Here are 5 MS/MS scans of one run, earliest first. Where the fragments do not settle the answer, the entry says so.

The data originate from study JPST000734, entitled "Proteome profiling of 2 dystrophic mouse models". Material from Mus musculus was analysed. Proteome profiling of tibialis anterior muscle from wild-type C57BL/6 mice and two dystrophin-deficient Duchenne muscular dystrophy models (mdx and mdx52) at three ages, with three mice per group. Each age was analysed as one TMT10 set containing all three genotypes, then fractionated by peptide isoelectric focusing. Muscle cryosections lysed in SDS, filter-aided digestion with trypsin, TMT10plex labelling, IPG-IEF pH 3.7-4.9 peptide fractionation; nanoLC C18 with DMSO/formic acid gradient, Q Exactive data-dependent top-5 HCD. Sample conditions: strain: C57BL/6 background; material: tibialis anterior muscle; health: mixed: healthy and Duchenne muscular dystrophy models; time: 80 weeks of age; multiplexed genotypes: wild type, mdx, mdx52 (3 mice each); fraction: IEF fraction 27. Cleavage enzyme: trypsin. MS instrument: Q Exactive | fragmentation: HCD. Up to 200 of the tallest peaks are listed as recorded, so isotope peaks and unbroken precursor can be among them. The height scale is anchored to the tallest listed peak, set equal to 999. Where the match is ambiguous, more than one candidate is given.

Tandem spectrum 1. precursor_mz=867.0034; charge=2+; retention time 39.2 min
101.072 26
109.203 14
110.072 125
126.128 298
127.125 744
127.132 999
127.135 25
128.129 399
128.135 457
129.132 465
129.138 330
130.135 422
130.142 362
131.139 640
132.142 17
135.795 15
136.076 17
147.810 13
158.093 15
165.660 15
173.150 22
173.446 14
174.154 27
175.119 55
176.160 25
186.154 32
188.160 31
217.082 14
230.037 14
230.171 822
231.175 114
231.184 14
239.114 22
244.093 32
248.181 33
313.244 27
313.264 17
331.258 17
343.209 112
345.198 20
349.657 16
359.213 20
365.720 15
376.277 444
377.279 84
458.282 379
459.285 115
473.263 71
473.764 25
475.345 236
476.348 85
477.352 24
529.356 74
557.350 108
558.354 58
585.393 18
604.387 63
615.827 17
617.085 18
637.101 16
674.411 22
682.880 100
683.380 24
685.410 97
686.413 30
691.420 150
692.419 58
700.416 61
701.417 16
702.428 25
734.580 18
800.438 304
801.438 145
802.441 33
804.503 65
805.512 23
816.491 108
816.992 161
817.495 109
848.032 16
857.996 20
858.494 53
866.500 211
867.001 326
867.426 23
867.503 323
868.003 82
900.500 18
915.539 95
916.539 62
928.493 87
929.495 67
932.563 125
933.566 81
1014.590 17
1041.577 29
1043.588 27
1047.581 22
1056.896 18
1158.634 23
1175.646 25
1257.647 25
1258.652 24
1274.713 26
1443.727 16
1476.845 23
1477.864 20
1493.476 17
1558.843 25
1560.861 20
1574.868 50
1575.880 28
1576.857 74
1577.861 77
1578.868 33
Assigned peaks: 101.072 is imm Q; 126.128 is reporter; 127.125 is reporter; 127.132 is reporter; 127.135 is reporter; 128.129 is reporter; 128.135 is reporter; 129.132 is reporter; 129.138 is reporter; 130.135 is reporter; 130.142 is reporter; 131.139 is reporter; 132.142 is reporter+i; 217.082 is SE internal; 230.171 is tag ion; 231.175 is tag ion+i; 244.093 is QD internal; 376.277 is y1; 377.279 is y1+i; 458.282 is b1; 459.285 is b1+i; 475.345 is y2; 476.348 is y2+i; 477.352 is y2+2i; 529.356 is a2; 557.350 is b2; 558.354 is b2+i; 604.387 is y3; 685.410 is b3; 686.413 is b3+i; 691.420 is y4; 692.419 is y4+i; 800.438 is b4; 801.438 is b4+i; 802.441 is b4+2i; 804.503 is y5; 805.512 is y5+i; 866.500 is p^2; 867.001 is p^2+i; 867.503 is p^2+2i; 868.003 is p^2+3i; 900.500 is a5; 915.539 is y6-17; 916.539 is y6-17+i; 928.493 is b5; 929.495 is b5+i; 932.563 is y6; 933.566 is y6+i; 1041.577 is b6; 1047.581 is y7; 1175.646 is y8; 1257.647 is b8; 1258.652 is b8+i; 1274.713 is y9
Top hit: (tmt)-K(succ)VQDQLSEVK(tmt) at M+1 (90%)

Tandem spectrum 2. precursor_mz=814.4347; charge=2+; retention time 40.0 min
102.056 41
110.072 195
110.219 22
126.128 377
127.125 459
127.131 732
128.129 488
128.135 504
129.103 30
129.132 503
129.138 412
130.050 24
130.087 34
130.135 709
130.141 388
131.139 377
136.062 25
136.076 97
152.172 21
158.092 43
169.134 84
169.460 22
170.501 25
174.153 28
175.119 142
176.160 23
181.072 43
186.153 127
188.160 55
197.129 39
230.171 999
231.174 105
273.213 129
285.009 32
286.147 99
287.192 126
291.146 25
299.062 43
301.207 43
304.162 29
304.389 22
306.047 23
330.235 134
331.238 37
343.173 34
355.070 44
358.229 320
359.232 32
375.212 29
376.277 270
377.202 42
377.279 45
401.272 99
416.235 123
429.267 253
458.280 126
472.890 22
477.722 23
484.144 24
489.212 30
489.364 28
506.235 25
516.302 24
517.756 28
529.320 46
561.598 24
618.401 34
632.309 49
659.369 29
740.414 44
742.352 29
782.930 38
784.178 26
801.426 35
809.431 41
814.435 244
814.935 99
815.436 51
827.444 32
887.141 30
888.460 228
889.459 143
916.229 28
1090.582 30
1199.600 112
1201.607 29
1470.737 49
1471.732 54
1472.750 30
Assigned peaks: 126.128 is reporter; 127.125 is reporter; 127.131 is reporter; 128.129 is reporter; 128.135 is reporter; 129.132 is reporter; 129.138 is reporter; 130.135 is reporter; 130.141 is reporter; 131.139 is reporter; 136.076 is imm Y; 158.092 is y1-17; 175.119 is y1; 230.171 is tag ion; 231.174 is tag ion+i; 287.192 is b1; 330.235 is a2; 331.238 is a2+i; 343.173 is y3; 358.229 is b2; 359.232 is b2+i; 401.272 is a3; 429.267 is b3; 489.212 is y4-17; 506.235 is y4; 740.414 is b6; 801.426 is y7; 809.431 is b7-18; 814.435 is p^2; 814.935 is p^2+i; 815.436 is p^2+2i; 827.444 is b7; 888.460 is y8; 889.459 is y8+i; 1199.600 is y11
Top hit: (tmt)-GAAPVDSPVVYAD(-h2o)R (85%)

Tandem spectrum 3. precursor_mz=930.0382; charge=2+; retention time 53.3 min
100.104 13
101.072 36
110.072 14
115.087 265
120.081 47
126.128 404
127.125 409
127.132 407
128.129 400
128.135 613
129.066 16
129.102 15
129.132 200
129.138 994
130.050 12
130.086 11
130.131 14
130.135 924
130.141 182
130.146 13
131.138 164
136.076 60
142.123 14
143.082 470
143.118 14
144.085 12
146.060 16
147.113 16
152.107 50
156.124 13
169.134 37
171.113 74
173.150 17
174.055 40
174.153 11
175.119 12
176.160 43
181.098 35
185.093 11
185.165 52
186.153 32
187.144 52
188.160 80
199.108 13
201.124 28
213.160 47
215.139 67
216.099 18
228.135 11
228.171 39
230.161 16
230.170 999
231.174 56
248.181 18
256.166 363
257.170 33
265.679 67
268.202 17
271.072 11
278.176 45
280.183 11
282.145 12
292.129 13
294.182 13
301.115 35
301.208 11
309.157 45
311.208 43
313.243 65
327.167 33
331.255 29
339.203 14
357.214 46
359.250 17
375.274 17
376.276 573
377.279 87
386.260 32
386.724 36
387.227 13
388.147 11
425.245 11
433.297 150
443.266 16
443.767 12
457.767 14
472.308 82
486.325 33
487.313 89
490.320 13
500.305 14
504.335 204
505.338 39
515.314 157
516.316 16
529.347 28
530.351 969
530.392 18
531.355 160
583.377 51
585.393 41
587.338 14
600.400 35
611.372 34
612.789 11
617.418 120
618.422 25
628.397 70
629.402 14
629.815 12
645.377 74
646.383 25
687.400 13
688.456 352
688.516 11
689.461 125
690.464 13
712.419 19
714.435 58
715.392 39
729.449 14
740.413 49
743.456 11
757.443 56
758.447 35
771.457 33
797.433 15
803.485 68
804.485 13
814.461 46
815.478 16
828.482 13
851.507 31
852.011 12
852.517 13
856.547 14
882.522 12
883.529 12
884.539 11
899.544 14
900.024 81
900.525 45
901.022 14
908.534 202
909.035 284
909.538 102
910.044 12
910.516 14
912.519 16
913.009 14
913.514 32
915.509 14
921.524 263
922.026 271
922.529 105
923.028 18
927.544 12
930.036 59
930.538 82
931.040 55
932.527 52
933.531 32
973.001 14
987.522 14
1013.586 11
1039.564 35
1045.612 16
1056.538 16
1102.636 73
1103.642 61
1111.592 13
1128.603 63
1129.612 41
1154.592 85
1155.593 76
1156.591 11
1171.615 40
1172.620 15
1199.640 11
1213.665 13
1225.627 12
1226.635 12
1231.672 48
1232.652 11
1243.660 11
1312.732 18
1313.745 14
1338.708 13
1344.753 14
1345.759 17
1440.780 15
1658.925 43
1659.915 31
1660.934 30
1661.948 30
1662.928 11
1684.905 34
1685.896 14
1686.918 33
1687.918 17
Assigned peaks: no ion series assigned
Top hit: unassigned

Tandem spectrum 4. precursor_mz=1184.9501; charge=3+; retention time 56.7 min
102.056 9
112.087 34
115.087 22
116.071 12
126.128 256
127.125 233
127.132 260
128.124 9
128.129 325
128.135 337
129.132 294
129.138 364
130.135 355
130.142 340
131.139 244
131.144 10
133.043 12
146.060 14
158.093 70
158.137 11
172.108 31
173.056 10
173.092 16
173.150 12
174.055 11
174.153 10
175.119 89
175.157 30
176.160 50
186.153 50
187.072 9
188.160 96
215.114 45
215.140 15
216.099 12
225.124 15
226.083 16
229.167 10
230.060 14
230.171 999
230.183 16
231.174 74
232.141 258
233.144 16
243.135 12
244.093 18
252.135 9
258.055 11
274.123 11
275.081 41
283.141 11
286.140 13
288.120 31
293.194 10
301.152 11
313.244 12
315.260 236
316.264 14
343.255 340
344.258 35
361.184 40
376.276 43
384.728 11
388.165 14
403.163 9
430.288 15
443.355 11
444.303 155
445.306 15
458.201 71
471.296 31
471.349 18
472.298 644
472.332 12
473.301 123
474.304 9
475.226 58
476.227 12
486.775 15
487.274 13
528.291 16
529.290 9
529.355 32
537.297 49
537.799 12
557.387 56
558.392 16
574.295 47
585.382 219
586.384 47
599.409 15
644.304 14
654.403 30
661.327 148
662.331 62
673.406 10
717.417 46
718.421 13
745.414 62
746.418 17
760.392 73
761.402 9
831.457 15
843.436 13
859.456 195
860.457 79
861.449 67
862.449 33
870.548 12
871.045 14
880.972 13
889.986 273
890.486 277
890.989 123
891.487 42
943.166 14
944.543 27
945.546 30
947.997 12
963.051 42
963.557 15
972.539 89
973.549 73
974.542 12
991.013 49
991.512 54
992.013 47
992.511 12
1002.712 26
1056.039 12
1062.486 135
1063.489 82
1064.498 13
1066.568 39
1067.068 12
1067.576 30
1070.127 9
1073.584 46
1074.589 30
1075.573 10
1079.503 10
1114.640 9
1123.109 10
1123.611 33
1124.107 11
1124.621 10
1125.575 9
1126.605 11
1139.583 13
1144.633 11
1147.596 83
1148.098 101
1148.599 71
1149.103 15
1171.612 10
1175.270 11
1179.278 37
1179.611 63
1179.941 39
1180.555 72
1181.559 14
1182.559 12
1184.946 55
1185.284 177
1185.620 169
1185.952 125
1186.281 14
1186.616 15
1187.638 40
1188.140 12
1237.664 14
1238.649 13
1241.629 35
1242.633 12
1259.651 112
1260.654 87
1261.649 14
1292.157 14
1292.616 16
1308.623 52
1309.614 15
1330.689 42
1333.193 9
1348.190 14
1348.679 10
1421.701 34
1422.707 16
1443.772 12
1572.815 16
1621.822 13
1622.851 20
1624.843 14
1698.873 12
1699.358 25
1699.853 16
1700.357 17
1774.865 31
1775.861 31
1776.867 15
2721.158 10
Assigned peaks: 102.056 is imm E; 112.087 is imm R-17; 126.128 is reporter; 127.125 is reporter; 127.132 is reporter; 128.124 is reporter; 128.129 is reporter; 128.135 is reporter; 129.132 is reporter; 129.138 is reporter; 130.135 is reporter; 130.142 is reporter; 131.139 is reporter; 131.144 is reporter; 133.043 is imm C(cam); 158.093 is y1-17; 173.092 is TA internal; 175.119 is y1; 187.072 is AD internal; 215.114 is y2-17; 215.140 is LT internal; 216.099 is NE-28 internal; 225.124 is EI-18 internal; 226.083 is NE-18 internal; 230.171 is tag ion; 231.174 is tag ion+i; 232.141 is y2; 233.144 is y2+i; 243.135 is EI internal; 244.093 is NE internal; 274.123 is IC(cam) internal; 275.081 is C(cam)N internal; 283.141 is SVN-18 internal; 288.120 is TAD internal; 301.152 is SVN internal; 315.260 is a1; 316.264 is a1+i; 343.255 is b1; 344.258 is b1+i; 361.184 is y3; 388.165 is IC(cam)N internal; 403.163 is EIC(cam) internal; 443.355 is K(tmt)L-28 internal; 444.303 is a2; 445.306 is a2+i; 458.201 is y4-17; 471.349 is K(tmt)L internal; 472.298 is b2; 473.301 is b2+i; 474.304 is b2+2i; 475.226 is y4; 476.227 is y4+i; 557.387 is a3; 558.392 is a3+i; 574.295 is y5; 585.382 is b3; 586.384 is b3+i; 599.409 is K(tmt)LQ internal; 644.304 is y6-17; 661.327 is y6; 662.331 is y6+i; 673.406 is SDK(tmt)L internal; 717.417 is a4; 718.421 is a4+i; 745.414 is b4; 746.418 is b4+i; 760.392 is y7; 761.402 is y7+i; 831.457 is a5; 843.436 is y8-18; 859.456 is b5; 860.457 is b5+i; 861.449 is y8; 862.449 is y8+i; 880.972 is y13-18^2; 889.986 is y13^2; 890.486 is y13^2+i; 890.989 is y13^2+2i; 891.487 is y13^2+3i; 944.543 is a6; 945.546 is a6+i; 972.539 is b6; 973.549 is b6+i; 991.013 is y15^2; 991.512 is y15^2+i; 992.013 is y15^2+2i; 992.511 is y15^2+3i; 1062.486 is y9-17; 1063.489 is y9-17+i; 1064.498 is y9-17+2i; 1066.568 is b15^2; 1067.068 is b15^2+i; 1067.576 is b15^2+2i; 1073.584 is b7; 1074.589 is b7+i; 1079.503 is y9; 1123.109 is b16^2; 1126.605 is b8-18; 1144.633 is b8; 1147.596 is y18^2; 1148.098 is y18^2+i; 1148.599 is y18^2+2i; 1149.103 is y18^2+3i; 1179.278 is p-17^3; 1179.611 is p-17^3+i; 1179.941 is p-17^3+2i; 1180.555 is y10; 1181.559 is y10+i; 1182.559 is y10+2i; 1184.946 is p^3; 1185.284 is p^3+i; 1185.620 is p^3+2i; 1185.952 is p^3+3i; 1237.664 is b18^2; 1241.629 is b9-18; 1242.633 is b9-18+i; 1259.651 is b9; 1260.654 is b9+i; 1261.649 is b9+2i; 1308.623 is y11; 1330.689 is b10; 1421.701 is y12; 1422.707 is y12+i; 1443.772 is b11; 1572.815 is b12; 1774.865 is b14; 1775.861 is b14+i; 1776.867 is b14+2i
Top hit: (tmt)-LEIC(cam)NLTADALESDK(tmt)LQTW(diox)TVSVNEGR (90%)

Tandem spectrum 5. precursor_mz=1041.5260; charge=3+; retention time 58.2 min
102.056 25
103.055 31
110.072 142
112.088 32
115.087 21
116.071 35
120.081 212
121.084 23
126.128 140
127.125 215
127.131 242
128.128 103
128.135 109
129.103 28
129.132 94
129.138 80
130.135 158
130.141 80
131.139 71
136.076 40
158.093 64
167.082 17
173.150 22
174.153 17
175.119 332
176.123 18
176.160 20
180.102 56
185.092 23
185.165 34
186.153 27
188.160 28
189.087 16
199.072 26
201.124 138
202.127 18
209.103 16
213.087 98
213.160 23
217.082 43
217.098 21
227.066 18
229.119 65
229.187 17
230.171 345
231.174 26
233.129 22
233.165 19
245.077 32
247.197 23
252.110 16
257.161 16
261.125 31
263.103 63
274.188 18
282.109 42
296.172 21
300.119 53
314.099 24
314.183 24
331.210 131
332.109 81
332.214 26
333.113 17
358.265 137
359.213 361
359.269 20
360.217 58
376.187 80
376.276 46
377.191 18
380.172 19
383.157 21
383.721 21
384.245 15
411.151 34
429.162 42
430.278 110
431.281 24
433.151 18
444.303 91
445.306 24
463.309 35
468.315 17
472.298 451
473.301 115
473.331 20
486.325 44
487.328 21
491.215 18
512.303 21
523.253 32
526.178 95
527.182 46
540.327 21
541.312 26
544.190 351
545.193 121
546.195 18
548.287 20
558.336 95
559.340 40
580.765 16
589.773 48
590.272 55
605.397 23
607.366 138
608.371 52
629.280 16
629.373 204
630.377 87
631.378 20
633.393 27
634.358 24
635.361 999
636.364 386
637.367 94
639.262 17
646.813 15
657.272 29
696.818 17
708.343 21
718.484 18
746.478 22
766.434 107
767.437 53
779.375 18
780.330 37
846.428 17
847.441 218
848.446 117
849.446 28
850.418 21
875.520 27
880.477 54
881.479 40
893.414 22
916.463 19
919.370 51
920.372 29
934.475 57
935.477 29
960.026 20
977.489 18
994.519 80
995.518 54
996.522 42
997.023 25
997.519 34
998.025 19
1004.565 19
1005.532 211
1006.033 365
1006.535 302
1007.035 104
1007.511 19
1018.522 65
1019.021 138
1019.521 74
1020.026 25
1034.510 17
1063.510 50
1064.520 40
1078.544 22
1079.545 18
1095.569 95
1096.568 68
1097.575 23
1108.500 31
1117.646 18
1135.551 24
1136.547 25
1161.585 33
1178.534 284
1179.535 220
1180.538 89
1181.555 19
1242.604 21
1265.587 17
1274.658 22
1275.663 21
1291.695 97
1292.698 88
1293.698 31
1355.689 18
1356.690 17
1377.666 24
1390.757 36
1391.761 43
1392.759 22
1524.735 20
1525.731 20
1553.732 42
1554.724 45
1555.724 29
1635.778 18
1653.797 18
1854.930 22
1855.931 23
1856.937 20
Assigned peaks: 102.056 is imm E; 110.072 is imm H; 112.088 is imm R-17; 120.081 is imm F; 121.084 is imm F+i; 126.128 is reporter; 127.125 is reporter; 127.131 is reporter; 128.128 is reporter; 128.135 is reporter; 129.132 is reporter; 129.138 is reporter; 130.135 is reporter; 130.141 is reporter; 131.139 is reporter; 136.076 is imm Y; 158.093 is y1-17; 175.119 is y1; 176.123 is y1+i; 185.092 is PD-28 internal; 185.165 is IV-28 internal; 189.087 is SE-28 internal; 199.072 is SE-18 internal; 201.124 is DI-28 internal; 202.127 is DI-28 internal+i; 209.103 is HA internal; 213.087 is PD internal; 213.160 is IV internal; 217.082 is SE internal; 227.066 is ED-18 internal; 229.119 is DI internal; 230.171 is tag ion; 231.174 is tag ion+i; 233.129 is YP-28 internal; 245.077 is ED internal; 252.110 is NH internal; 257.161 is y2-17; 261.125 is YP internal; 263.103 is FD internal; 274.188 is y2; 282.109 is PDS-18 internal; 300.119 is PDS internal; 314.099 is DSE-18 internal; 314.183 is y3-17; 331.210 is y3; 332.109 is DSE internal; 332.214 is y3+i; 333.113 is DSE internal+i; 359.213 is b1; 360.217 is b1+i; 376.187 is DIF internal; 377.191 is DIF internal+i; 383.721 is y7^2; 429.162 is PDSE internal; 430.278 is y4; 431.281 is y4+i; 444.303 is a2; 445.306 is a2+i; 472.298 is b2; 473.301 is b2+i; 491.215 is DIFD internal; 541.312 is y5-17; 544.190 is PDSED internal; 545.193 is PDSED internal+i; 546.195 is PDSED internal+2i; 548.287 is y10^2; 558.336 is y5; 559.340 is y5+i; 607.366 is a3; 608.371 is a3+i; 629.373 is y6; 630.377 is y6+i; 631.378 is y6+2i; 635.361 is b3; 636.364 is b3+i; 637.367 is b3+2i; 657.272 is PDSEDI internal; 766.434 is y7; 767.437 is y7+i; 847.441 is b5; 848.446 is b5+i; 849.446 is b5+2i; 880.477 is y8; 881.479 is y8+i; 916.463 is b6-18; 934.475 is b6; 935.477 is b6+i; 977.489 is y9-17; 994.519 is y9; 995.518 is y9+i; 996.522 is y9+2i; 997.519 is y9+3i; 1019.521 is p-64^3; 1063.510 is b7; 1064.520 is b7+i; 1078.544 is y10-17; 1079.545 is y10-17+i; 1095.569 is y10; 1096.568 is y10+i; 1097.575 is y10+2i; 1178.534 is b8; 1179.535 is b8+i; 1180.538 is b8+2i; 1242.604 is y11; 1291.695 is y12-64; 1292.698 is y12-64+i; 1293.698 is y12-64+2i; 1355.689 is y12; 1356.690 is y12+i; 1390.757 is y13-64; 1391.761 is y13-64+i; 1392.759 is y13-64+2i; 1525.731 is a11; 1553.732 is b11; 1554.724 is b11+i; 1555.724 is b11+2i
Top hit: (tmt)-ELYPDSEDIFDIVLM(ox)TNNHAQVGVR at M+2 (99%)